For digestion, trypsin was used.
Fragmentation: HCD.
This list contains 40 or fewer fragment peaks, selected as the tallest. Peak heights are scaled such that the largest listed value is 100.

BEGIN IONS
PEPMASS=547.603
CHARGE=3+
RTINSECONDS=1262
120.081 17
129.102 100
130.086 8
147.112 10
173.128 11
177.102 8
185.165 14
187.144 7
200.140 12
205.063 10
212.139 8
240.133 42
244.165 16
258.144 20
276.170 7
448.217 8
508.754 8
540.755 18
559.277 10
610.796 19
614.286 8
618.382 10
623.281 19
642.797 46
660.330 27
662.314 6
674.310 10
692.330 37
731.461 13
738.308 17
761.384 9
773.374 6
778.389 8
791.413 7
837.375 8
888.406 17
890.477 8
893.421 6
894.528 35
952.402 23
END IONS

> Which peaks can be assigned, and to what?
y1 (147.112), y5 (623.281), y6 (738.308), y7 (837.375), y8 (952.402), y9(2+) (540.755), y10(2+) (614.286), y11(2+) (642.797), y12(2+) (692.330), b3 (258.144), y1-H2O (129.102), y1-NH3 (130.086), y6-CH4SO (674.310), y7-CH4SO (773.374), y8-CH4SO (888.406), y9-CH4SO(2+) (508.754), y11-CH4SO(2+) (610.796), y12-CH4SO(2+) (660.330), b3-H2O (240.133), FK internal (276.170), GFKD internal (448.217), F immonium (120.081)

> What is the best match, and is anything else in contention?
GSIVGFKDVDSQNM(ox)K
Estimated confidence: almost certain, 99%

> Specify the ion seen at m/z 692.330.
The annotation at m/z 692.330 is y12(2+), which stands for the last 12 residues (VGFKDVDSQNMK), charge 2+.

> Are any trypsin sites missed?
Cleavage was missed after K7, for a total of 1.

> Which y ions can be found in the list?
y1, y5, y6, y7, y8, y9, y10, y11 and y12.

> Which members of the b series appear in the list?
b3.